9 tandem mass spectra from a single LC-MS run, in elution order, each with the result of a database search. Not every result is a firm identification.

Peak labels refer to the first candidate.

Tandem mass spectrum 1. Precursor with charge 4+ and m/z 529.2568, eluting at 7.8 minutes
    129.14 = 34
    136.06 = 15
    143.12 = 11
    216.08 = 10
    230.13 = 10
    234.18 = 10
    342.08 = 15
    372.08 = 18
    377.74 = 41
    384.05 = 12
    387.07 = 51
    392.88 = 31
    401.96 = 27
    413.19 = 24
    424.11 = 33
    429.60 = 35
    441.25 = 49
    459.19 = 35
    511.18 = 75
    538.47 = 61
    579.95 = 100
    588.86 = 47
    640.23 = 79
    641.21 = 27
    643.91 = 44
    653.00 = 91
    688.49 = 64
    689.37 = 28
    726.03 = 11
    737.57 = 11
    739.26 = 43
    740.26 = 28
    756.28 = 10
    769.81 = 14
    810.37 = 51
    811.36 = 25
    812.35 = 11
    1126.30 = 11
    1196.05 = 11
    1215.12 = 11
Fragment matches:
234.18 y2
424.11 y4
511.18 y5
640.23 y6
739.26 y7
810.37 y8
342.08 b3
441.25 b4
538.47 b11²⁺
588.86 b12²⁺
392.88 b12³⁺
653.00 b13²⁺
688.49 b14²⁺
459.19 b14³⁺
216.08 y2-H2O
579.95 b12-H2O²⁺
643.91 b13-H2O²⁺
413.19 a4
129.14 a1 or y1-H2O
641.21 y6 13C
811.36 y8 13C
Putative IDs: {"RGQVPGHASQGTQAVESSCSK": "99%"}
Error: +0.5 ppm

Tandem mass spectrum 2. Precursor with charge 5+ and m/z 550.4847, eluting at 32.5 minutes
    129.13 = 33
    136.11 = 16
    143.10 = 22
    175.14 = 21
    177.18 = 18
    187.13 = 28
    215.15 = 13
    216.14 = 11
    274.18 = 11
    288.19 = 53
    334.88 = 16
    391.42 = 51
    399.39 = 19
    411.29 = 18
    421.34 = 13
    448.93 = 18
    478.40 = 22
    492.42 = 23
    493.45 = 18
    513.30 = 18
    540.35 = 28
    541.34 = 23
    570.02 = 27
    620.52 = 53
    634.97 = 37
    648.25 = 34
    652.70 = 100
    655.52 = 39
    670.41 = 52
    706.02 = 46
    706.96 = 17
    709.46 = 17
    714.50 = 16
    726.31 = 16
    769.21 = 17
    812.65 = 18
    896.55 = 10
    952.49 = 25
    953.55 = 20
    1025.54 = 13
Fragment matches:
175.14 y1
274.18 y2
411.29 y3
540.35 y4
391.42 y6²⁺
896.55 y7
448.93 y7²⁺
1025.54 y8
570.02 y9²⁺
620.52 y10²⁺
143.10 b2
952.49 b9
655.52 b12²⁺
706.02 b13²⁺
334.88 b7²⁺ or y5²⁺
513.30 y8²⁺ or y13-H2O³⁺
769.21 y19³⁺ or y13-H2O²⁺
Putative IDs: {"AAATEHSQRELDTVTLEDIKEHVR": "99%"}
Error: +1.2 ppm
Protein: 26S proteasome non-ATPase regulatory subunit 3 (Psmd3, P14685)

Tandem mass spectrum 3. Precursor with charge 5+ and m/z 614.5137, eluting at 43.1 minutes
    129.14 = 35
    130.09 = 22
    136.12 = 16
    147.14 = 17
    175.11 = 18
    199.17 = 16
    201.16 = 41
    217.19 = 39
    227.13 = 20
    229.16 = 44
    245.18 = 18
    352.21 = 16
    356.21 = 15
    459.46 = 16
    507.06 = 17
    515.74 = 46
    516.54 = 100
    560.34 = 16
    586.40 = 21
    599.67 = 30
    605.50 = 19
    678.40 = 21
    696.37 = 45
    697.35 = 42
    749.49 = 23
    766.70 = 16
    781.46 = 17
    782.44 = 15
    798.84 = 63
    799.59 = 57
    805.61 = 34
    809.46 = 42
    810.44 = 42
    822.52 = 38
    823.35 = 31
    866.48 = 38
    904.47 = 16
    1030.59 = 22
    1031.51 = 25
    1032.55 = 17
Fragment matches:
147.14 y1
560.34 y6
459.46 y9²⁺
749.49 y14²⁺
766.70 y21³⁺
798.84 y22³⁺
822.52 y23³⁺
866.48 y24³⁺
229.16 b2
129.14 y1-H2O
356.21 y4-H2O
586.40 b5-H2O
201.16 a2
Putative IDs: {"VEMLMAPSKEQDVLLSHQDTKQEGGLGK": "90%"}
Error: +0.1 ppm
Protein: Kinectin (Ktn1, Q61595)

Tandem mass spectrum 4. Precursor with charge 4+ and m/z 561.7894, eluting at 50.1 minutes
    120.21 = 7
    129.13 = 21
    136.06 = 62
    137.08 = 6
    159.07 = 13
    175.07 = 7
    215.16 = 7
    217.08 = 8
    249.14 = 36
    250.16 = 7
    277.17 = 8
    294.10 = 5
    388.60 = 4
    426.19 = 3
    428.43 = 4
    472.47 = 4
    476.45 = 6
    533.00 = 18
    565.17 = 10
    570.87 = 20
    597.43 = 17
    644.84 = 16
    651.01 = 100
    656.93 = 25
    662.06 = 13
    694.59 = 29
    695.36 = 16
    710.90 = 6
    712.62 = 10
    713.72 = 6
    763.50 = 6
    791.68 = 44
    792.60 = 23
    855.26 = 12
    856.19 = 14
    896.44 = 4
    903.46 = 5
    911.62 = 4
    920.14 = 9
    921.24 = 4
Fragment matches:
175.07 y1
476.45 y7²⁺
533.00 y8²⁺
597.43 y9²⁺
662.06 y10²⁺
712.62 y11²⁺
791.68 y13²⁺
855.26 y14²⁺
570.87 y14³⁺
920.14 y15²⁺
656.93 y16³⁺
694.59 y17³⁺
277.17 b2
249.14 a2
136.06 imm. Y
Putative IDs: {"YLEEKGTTEEICQIYLRR": "99%"}
Error: +1.3 ppm
Protein: Eukaryotic translation initiation factor 3 subunit C (Eif3c, Q8R1B4)

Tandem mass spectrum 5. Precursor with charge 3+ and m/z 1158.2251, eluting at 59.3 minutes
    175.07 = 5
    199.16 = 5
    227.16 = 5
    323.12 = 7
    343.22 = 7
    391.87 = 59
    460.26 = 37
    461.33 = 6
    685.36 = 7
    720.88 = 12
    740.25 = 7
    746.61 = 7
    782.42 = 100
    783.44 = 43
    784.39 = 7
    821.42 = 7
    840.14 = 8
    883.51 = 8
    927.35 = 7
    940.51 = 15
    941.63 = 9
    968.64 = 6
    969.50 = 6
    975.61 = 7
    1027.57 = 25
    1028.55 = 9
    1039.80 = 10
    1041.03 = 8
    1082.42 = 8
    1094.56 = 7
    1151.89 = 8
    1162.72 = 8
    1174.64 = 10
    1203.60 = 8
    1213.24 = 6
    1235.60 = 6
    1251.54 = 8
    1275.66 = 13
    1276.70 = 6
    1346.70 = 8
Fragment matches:
175.07 y1
460.26 y4
685.36 y6
343.22 y6²⁺
782.42 y7
391.87 y7²⁺
883.51 y8
940.51 y9
1027.57 y10
1174.64 y11
1275.66 y12
1346.70 y13
227.16 b2
199.16 a2
461.33 y4 13C
783.44 y7 13C
941.63 y9 13C
1028.55 y10 13C
1276.70 y12 13C
Putative IDs: {"ILSAESSSSTETSVVSSSSVSNATFSGTPPQPTSR": "90%"}
Error: +1.3 ppm
Protein: Telomere-associated protein RIF1 (Rif1, Q6PR54)

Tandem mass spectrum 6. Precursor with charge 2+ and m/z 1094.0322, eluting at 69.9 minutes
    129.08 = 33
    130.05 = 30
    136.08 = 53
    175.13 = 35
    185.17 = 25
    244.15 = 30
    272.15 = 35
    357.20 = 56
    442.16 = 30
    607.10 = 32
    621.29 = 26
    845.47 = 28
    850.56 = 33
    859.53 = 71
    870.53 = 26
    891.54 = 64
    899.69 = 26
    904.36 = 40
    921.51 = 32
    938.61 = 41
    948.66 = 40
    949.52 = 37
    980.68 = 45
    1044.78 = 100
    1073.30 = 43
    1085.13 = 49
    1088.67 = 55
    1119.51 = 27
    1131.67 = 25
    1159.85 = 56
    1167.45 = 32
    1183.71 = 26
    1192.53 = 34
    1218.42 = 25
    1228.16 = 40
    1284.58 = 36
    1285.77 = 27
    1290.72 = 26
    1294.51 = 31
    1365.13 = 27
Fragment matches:
175.13 y1
1119.51 y9
859.53 y15²⁺
357.20 b3
870.53 y7-NH3
272.15 a2
442.16 a4
1085.13 prec-H2O²⁺
Putative IDs: {"WIGLPTNSAQECQNLEVER": "60%"}

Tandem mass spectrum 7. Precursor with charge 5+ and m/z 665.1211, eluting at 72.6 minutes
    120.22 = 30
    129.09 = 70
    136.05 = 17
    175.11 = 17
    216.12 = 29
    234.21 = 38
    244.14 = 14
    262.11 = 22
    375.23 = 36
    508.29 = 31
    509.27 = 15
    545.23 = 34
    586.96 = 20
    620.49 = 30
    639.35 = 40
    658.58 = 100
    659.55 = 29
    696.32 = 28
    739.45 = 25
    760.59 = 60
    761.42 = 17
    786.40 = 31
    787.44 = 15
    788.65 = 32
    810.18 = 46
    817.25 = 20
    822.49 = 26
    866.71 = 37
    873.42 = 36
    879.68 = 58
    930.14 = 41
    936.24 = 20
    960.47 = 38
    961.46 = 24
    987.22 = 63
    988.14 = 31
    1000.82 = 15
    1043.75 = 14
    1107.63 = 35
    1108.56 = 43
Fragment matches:
175.11 y1
508.29 y3
639.35 y4
786.40 y5
873.42 y6
960.47 y7
1107.63 y8
216.12 b2
788.65 b15²⁺
545.23 b16³⁺
930.14 b18²⁺
620.49 b18³⁺
987.22 b19²⁺
658.58 b19³⁺
1043.75 b20²⁺
696.32 b20³⁺
817.25 b16²⁺ or b23³⁺
120.22 imm. F
787.44 y5 13C
961.46 y7 13C
Putative IDs: {"SKPLQEAVDRGHAADGPENLEFSSFMFWR": "99%"}
Error: +0.5 ppm
Protein: RNA-binding protein NOB1 (Nob1, Q8BW10)

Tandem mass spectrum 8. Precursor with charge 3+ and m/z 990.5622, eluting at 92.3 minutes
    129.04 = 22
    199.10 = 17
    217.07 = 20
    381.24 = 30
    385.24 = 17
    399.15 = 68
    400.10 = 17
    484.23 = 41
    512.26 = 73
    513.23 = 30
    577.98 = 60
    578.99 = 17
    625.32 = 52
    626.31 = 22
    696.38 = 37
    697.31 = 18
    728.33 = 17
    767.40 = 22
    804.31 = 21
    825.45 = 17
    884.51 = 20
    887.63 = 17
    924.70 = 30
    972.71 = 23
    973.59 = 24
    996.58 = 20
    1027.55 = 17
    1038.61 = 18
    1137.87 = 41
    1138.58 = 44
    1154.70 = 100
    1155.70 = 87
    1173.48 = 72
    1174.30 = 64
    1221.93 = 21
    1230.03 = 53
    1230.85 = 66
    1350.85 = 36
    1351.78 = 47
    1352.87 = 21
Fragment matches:
1154.70 y10
577.98 y10²⁺
1350.85 y12
804.31 y14²⁺
924.70 y16²⁺
1038.61 y18²⁺
1137.87 y20²⁺
1173.48 y21²⁺
1230.03 y22²⁺
399.15 b4
512.26 b5
625.32 b6
696.38 b7
767.40 b8
129.04 y1-H2O
381.24 b4-H2O
484.23 a5
400.10 b4 13C
513.23 b5 13C
626.31 b6 13C
697.31 b7 13C
1155.70 y10 13C
Putative IDs: {"(pyro)-QASEILAAQNLLQKQPVPLEQVEALKK": "90%"}
Error: +1.7 ppm
Protein: Uveal autoantigen with coiled-coil domains and ankyrin repeats (Uaca, Q8CGB3)

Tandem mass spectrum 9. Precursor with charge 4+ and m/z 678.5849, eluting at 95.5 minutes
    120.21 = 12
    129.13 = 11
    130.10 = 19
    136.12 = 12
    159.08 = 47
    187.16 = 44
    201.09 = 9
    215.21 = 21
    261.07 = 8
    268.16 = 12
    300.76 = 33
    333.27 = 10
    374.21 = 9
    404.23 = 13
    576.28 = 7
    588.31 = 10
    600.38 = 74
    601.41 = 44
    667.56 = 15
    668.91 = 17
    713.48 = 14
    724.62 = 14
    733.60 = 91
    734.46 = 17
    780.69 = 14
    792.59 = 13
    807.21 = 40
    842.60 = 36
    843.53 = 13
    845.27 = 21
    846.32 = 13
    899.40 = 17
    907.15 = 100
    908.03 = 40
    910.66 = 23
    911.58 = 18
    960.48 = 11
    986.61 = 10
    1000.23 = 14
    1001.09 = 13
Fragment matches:
333.27 y2
404.23 y3
600.38 y5
300.76 y5²⁺
713.48 y6
668.91 b10²⁺
807.21 b12²⁺
842.60 b13²⁺
907.15 b14²⁺
1000.23 b15²⁺
129.13 y1-H2O
130.10 y1-NH3
724.62 b11-H2O²⁺
201.09 a2
733.60 b11²⁺ or y17³⁺
899.40 y7 or b7-NH3
120.21 imm. F
159.08 imm. W
Putative IDs: {"DLREQHHSFWEFAEWIPVAWK": "90%"}
Error: +0.9 ppm

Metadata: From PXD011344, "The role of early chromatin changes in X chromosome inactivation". Source species: Mus musculus. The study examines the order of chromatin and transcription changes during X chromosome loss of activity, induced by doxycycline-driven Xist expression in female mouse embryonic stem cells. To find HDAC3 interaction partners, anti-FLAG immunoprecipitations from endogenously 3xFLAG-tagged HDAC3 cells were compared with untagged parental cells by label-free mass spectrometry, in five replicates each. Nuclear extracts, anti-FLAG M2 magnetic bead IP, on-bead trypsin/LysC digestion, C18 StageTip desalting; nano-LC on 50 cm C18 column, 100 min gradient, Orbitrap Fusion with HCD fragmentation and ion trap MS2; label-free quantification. The sample: strain: TX1072 female embryonic stem cell line or derived clone; material: embryonic stem cell nuclear extract; extract: anti-FLAG immunoprecipitation, on-bead digest. The proteins had been digested by trypsin. Fragment spectra were generated by HCD and measured on Orbitrap Fusion. The fragment scans are low resolution (about ±0.5 m/z).